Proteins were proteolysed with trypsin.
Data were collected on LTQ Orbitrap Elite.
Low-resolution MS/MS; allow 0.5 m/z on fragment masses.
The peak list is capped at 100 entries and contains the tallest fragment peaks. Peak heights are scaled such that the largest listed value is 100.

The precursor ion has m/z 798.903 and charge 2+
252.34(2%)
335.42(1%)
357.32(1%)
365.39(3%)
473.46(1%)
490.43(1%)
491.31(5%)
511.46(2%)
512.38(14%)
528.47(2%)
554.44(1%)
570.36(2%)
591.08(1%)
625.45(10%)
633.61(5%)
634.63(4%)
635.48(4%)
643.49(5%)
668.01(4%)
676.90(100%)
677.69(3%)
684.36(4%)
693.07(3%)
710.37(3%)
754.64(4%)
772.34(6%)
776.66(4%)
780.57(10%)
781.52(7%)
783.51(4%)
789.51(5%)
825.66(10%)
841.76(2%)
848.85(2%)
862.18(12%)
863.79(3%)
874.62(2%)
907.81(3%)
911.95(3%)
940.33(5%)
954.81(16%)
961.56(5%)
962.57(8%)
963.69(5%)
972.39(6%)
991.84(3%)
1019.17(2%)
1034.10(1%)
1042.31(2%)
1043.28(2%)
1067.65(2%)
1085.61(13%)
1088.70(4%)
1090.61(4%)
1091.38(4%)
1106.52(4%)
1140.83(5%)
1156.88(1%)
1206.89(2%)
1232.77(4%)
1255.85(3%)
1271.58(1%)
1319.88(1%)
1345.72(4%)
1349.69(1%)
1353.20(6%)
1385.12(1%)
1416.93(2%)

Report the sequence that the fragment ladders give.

Precursor m/z 798.903, charge 2+, neutral mass 1595.791 Da.

y series | from C-terminus | start H2O + H+ (19.018):
y(n) 252.34: +233.32 = an unresolved gap
y(n) 365.39: +113.05 = L/I
y(n) 512.38: +146.99 = F
y(n) 625.45: +113.07 = L/I
y(n) 825.66: +200.21 = possibly A + E, or L/I + S, or T + V
y(n) 954.81: +129.15 = E
y(n) 1140.83: +186.02 = W
y(n) 1255.85: +115.02 = D
From the last y ion to the intact peptide (MH+): 340.95 = an unresolved gap

The b ions, taken from the N-terminus, build up from a proton (1.007):
b(n) 643.49: +642.48 = an unresolved gap
b(n) 772.34: +128.85 = E
b(n) 972.39: +200.05 = possibly A + E, or L/I + S, or T + V
b(n) 1085.61: +113.22 = L/I
b(n) 1232.77: +147.16 = F
b(n) 1345.72: +112.95 = L/I
b(n) 1416.93: +71.21 = A
Taking water and the last b ion from MH+ leaves 161.86 = an unresolved gap

What the steps support is {340.95}DWE{200.05}LFLA{161.86}; they leave the rest open. L is written for L/I.

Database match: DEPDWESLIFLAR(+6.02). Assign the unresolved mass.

340.95: DEP, 341.122 by calculation
200.05: SL, 200.116 by calculation
161.86: R(+6.02), 162.121 by calculation
Its calculated mass is 1595.793 Da, and the precursor gives 1595.791.

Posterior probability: 99%
Assignments: 676.90 -> y11²⁺; 954.81 -> y8; 512.38 -> y4; 1085.61 -> b9; 625.45 -> y5; 825.66 -> y7; 772.34 -> b6; 972.39 -> b8; 1140.83 -> y9; 643.49 -> b5; 1232.77 -> b10; 1345.72 -> b11; 365.39 -> y3; 1255.85 -> y10; 1067.65 -> b9-H2O; 1416.93 -> b12; 252.34 -> y2